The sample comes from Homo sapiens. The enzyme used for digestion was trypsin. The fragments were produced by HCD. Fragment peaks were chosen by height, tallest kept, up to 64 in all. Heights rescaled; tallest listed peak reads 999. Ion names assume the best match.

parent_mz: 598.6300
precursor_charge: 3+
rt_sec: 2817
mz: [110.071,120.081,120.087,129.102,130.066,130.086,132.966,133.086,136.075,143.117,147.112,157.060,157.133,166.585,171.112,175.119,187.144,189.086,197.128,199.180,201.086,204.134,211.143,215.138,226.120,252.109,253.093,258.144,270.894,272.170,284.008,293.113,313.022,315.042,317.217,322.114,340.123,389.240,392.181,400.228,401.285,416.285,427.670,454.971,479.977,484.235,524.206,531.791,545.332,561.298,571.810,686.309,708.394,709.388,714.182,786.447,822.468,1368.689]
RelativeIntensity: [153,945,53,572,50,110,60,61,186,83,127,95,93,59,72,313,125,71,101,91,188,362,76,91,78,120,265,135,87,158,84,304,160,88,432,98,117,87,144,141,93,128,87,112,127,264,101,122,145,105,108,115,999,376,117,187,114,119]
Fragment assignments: y1 +K (147.112) | y2 +G (204.134) | y3 +I (317.217) | y4 +V (416.285) | y5 +E (545.332) | y6 +Y (708.394) | b2 +N[Deamidated]H (253.093) | b3 +S (340.123) | b5 +PS (524.206) | y1-18 (129.102) | y1-17 (130.086) | b3-18 (322.114) | b8-18^2 (427.670) | internal IG-28 (143.117) | internal IG (171.112) | internal TI-28 (187.144) | internal ST (189.086) | internal TI-18 (197.128) | internal TI (215.138) | internal YE (293.113) | internal YEV (392.181) | Imm-H (110.071) | Imm-F (120.081) | Imm-Y (136.075)
Top candidate: N[Deamidated]HSPSFNSTIYEVIGK
Est. probability: 90%
PTMs: deamidation on N1; Calculated monoisotopic mass: 1792.8632 Da; Precursor error: +2.8 ppm; Explained intensity: 58%; Bond coverage: 9 of 15; Neutral mass: 1792.868 Da